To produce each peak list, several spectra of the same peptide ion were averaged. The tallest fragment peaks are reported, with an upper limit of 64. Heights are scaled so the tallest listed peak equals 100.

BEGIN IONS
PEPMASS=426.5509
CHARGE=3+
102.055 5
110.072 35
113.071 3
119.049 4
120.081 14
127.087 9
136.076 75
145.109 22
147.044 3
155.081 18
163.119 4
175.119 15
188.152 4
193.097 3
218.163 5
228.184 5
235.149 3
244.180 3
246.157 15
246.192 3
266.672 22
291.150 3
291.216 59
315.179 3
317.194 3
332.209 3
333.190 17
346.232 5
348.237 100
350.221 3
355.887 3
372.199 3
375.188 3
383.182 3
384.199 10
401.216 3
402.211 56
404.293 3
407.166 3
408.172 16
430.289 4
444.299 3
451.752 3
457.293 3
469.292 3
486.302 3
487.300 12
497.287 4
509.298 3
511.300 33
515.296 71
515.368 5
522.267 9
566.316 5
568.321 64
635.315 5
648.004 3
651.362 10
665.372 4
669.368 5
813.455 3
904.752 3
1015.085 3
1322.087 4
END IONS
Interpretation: [iTRAQ4plex]-TSS[Phospho]LPGYGK[iTRAQ4plex], moderate, 80%; else [iTRAQ4plex]-TS[Phospho]SLPGYGK[iTRAQ4plex], very low, 20%
Too few site-determining ions to place the modification firmly.
Organism: Mus musculus
Ion assignments for the leading candidate:
y2	348.237
imm. Y	136.076
b4-H3PO4	515.296
y4	568.321
y1	291.216
b3-H3PO4	402.211
y3	511.300
tag ion	145.109
internal-PG	155.081
b2	333.190
b1	246.157
internal-PG-CO	127.087
b6-H3PO4	669.368
a1	218.163
y5	665.372
b2-H2O	315.179

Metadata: Sample species: Mus musculus. How were the ions fragmented? By HCD.